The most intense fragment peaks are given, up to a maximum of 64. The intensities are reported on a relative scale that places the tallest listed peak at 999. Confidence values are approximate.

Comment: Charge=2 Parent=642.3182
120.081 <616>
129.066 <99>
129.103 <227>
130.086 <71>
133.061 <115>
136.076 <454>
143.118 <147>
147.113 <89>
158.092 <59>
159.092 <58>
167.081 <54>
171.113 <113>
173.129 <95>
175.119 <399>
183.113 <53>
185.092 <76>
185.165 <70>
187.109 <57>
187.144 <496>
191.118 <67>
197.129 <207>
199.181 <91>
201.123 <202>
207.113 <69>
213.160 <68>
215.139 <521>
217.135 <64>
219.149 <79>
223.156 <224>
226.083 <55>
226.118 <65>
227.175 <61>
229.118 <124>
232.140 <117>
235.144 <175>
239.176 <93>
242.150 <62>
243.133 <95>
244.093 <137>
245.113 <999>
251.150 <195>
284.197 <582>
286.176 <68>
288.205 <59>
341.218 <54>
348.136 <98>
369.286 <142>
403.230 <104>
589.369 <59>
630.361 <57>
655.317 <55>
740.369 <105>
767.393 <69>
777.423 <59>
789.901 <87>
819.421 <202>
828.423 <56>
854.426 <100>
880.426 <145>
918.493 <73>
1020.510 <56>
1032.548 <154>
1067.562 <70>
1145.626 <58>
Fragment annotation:
120.081 → Imm-F
158.092 → y1-NH3+
175.119 → y1+
286.176 → y5-H2O++
348.136 → b3-H2O+
589.369 → y5+
819.421 → y7+
918.493 → y8+
Proposed sequence: MSFVN[Deamidated]DLTVTR 55% or other 45%

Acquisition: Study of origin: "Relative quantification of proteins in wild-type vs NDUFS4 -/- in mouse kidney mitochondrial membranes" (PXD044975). The sample is from Mus musculus. The sample: material: kidney mitochondrial membranes; genotype: wild type; health: healthy; time: age 4-5 weeks. Proteins were digested with trypsin. For these measurements the instrument was Q Exactive HF and fragmentation was done by HCD.